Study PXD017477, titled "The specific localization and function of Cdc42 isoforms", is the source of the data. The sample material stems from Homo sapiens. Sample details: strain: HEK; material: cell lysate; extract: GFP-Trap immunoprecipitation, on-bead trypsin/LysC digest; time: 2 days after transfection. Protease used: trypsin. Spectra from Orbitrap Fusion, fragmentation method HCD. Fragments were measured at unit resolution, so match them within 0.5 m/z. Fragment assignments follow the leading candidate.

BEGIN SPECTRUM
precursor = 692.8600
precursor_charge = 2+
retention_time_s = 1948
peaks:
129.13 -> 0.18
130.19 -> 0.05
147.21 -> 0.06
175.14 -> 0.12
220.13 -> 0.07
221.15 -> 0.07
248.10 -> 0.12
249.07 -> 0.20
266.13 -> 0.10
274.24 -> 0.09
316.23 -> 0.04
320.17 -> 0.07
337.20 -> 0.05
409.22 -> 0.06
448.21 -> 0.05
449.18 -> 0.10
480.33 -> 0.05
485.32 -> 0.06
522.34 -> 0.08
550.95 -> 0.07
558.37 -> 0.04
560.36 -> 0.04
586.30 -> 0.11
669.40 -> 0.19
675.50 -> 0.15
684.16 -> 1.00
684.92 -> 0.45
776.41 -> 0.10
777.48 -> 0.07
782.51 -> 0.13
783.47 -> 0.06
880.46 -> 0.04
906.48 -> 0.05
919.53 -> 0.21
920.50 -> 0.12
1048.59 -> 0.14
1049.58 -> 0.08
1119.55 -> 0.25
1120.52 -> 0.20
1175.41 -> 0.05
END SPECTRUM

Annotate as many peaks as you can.
175.14 y1 | 409.22 y3 | 522.34 y4 | 669.40 y5 | 782.51 y6 | 919.53 y7 | 1048.59 y8 | 1119.55 y9 | 560.36 y9^2+ | 266.13 b2 | 337.20 b3 | 248.10 b2-H2O | 249.07 b2-NH3 | 320.17 b3-NH3 | 448.21 b4-H2O | 449.18 b4-NH3 | 586.30 b5-NH3 | 684.16 p-H2O^2+ | 783.47 y6 isotope | 920.50 y7 isotope | 1049.58 y8 isotope | 1120.52 y9 isotope

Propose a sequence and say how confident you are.
QHAEHIFLSFR
Confidence: 0.99

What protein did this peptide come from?
Exportin-4 (XPO4, Q9C0E2), residues 35 to 45.

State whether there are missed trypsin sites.
The peptide contains none.

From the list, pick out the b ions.
b2 and b3.